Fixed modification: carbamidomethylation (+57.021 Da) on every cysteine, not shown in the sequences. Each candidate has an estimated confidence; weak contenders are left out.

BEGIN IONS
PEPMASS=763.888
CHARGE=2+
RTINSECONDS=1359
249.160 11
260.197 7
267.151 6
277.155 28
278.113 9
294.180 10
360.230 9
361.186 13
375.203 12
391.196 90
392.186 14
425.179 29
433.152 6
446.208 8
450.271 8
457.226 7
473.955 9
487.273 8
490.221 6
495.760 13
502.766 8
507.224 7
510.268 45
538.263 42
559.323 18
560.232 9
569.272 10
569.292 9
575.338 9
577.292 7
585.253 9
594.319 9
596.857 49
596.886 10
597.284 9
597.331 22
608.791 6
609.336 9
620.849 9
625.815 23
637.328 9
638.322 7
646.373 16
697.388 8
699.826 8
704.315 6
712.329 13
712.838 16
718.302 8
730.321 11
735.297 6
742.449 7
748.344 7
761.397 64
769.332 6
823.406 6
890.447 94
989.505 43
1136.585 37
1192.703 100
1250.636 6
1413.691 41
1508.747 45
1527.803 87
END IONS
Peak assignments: {"260.197": "y2+ +LK", "575.338": "y5+ +DSI", "646.373": "y6+ +A", "761.397": "y7+ +D", "890.447": "y8+ +E", "989.505": "y9+ +V", "1136.585": "y10+ +F", "1250.636": "y11+ +N", "625.815": "y11++", "1413.691": "y12+ +Y", "277.155": "b2+ +LY", "391.196": "b3+ +N", "538.263": "b4+ +F", "637.328": "b5+ +V", "249.160": "a2+", "510.268": "a4+", "609.336": "a5+", "278.113": "int YN", "361.186": "int NFV", "425.179": "int YNF"}
Possible sequences:
- LYNFVEDADSILK [99%]
Modified residues: none
Intensity explained: 49%
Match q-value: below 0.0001
Protein match: SAGA complex subunit SPT20 (SPT20, P50875)
Protein's organism: Saccharomyces cerevisiae
Residues whose order the peaks leave open: D9-I11, L12-K13

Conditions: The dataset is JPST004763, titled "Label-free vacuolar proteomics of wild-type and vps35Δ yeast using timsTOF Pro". Organism: Saccharomyces cerevisiae. Sample conditions: strain: BY4741; material: isolated vacuoles; genotype: vps35 deletion; time: stationary phase. Protease used: trypsin. Instrument = timsTOF Pro.